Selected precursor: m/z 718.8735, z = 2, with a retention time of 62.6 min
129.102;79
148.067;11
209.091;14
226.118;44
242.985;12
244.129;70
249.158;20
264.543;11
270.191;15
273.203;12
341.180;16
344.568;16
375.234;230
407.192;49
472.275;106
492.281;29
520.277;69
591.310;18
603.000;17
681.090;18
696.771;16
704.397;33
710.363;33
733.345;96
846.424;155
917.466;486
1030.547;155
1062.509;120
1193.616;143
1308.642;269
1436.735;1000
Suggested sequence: KDYIALNEDLRS - toss-up; or KDYLALNEDLRS - toss-up
Neutral mass: 1435.732 Da
Assignments (top candidate): y3 +LRS (375.234) | y6 +NED (733.345) | y7 +L (846.424) | y8 +A (917.466) | y9 +I (1030.547) | y10 +Y (1193.616) | y11 +D (1308.642) | b2 +KD (244.129) | b3 +Y (407.192) | b4 +I (520.277) | b5 +A (591.310) | b6 +L (704.397) | b9 +NED (1062.509) | b2-H2O (226.118) | a4 (492.281) | parent-NH3 2+ (710.363) | parent (1436.735) | internal-LR (270.191)

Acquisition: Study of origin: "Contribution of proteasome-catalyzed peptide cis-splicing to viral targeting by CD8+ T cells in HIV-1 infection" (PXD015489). Source organism: Homo sapiens. Sample conditions: strain: CD4.221 HLA-C*03:03 transfectant; material: B cell line cells; treatment: HIV-1 NL4-3 infection; extract: HLA class I-bound peptides (W6/32 immunoprecipitation). Digestion enzyme: none used. These spectra were measured on Orbitrap Fusion Lumos.